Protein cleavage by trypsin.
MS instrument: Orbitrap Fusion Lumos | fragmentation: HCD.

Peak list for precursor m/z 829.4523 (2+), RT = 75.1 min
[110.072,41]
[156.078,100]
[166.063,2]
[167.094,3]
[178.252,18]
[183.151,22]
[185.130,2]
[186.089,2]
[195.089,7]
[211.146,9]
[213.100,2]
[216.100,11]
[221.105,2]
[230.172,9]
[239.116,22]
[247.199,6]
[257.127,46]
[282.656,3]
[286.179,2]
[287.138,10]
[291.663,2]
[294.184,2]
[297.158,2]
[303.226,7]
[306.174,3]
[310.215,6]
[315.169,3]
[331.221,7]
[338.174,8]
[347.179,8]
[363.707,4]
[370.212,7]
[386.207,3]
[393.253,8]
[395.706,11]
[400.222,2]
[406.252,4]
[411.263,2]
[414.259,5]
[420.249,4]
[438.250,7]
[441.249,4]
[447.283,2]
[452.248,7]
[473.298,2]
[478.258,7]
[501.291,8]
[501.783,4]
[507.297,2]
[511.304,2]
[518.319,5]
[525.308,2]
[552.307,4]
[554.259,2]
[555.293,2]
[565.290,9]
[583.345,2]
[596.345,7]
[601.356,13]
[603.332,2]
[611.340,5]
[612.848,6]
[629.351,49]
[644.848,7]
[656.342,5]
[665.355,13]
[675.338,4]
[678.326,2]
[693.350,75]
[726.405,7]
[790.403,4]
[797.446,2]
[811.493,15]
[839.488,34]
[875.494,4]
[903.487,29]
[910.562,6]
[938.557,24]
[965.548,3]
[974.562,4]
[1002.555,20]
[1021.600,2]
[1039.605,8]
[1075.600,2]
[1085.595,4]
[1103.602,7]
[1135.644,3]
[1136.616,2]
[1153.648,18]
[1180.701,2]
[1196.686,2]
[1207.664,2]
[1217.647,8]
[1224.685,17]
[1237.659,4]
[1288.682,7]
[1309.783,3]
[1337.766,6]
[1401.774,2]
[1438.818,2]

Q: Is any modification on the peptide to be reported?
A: Yes. Present: a TMT 6/10/11-plex tag on the N-terminus and oxidation on M2.

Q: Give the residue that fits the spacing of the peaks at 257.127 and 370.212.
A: Observed 113.085, residue mass 113.084, matched to leucine or isoleucine (L/I).

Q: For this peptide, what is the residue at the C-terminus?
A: Histidine, i.e. H.

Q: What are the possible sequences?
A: (tmt)-TM(ox)SQPIVTNALTH (confidence 99%)

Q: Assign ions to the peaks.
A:
156.078,y1
257.127,y2
370.212,y3
441.249,y4
555.293,y5
656.342,y6
965.548,y9
331.221,b1
478.258,b2
565.290,b3
693.350,b4
790.403,b5
903.487,b6
1002.555,b7
1103.602,b8
1217.647,b9
1288.682,b10
1401.774,b11
239.116,y2-H2O
1075.600,y10-H2O
414.259,b2-CH4SO
501.291,b3-CH4SO
629.351,b4-CH4SO
675.338,b4-H2O
726.405,b5-CH4SO
839.488,b6-CH4SO
938.557,b7-CH4SO
1039.605,b8-CH4SO
1085.595,b8-H2O
1153.648,b9-CH4SO
1224.685,b10-CH4SO
1337.766,b11-CH4SO
1438.818,b12-CH4SO
303.226,a1
665.355,a4
875.494,a6
974.562,a7
797.446,precursor-CH4SO 2+
183.151,int PI-CO
185.130,int AL
186.089,int NA
211.146,int PI
216.100,int SQ
286.179,int ALT
287.138,int TNA
297.158,int VTN-H2O
310.215,int PIV
315.169,int VTN
386.207,int VTNA
400.222,int TNAL
411.263,int PIVT
525.308,int PIVTN
596.345,int PIVTNA
110.072,imm. H
230.172,cleaved tag

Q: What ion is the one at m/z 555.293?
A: Ion y5 is the peak at m/z 555.293: the last 5 residues (NALTH), charge 1+.

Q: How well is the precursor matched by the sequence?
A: Error +11.6 ppm vs. calculated m/z 829.4427.